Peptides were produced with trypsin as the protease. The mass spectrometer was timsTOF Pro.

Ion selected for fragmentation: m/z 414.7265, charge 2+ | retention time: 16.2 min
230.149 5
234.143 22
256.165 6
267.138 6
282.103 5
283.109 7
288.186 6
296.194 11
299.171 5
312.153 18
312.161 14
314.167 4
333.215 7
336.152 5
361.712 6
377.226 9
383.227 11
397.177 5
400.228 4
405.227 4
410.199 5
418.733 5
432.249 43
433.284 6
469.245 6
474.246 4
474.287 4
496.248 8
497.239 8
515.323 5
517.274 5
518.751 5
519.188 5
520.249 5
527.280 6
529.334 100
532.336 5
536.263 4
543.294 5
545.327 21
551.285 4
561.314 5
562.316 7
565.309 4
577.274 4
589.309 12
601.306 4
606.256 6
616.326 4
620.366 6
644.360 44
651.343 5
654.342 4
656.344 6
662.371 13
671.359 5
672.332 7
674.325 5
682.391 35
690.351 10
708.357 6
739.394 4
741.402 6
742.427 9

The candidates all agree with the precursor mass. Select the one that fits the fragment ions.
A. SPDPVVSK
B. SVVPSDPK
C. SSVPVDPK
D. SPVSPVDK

Candidate A. b and y ions matched in the spectrum: 7 for A, 2 for B, 1 for C and 2 for D.

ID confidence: almost certain
Fragment assignments:
234.143	y2
256.165	y5-18^2
296.194	PVV internal
312.153	DPV internal
314.167	y6-17^2
333.215	y3
383.227	PVVS internal
397.177	b4
496.248	b5
529.334	y5
644.360	y6
741.402	y7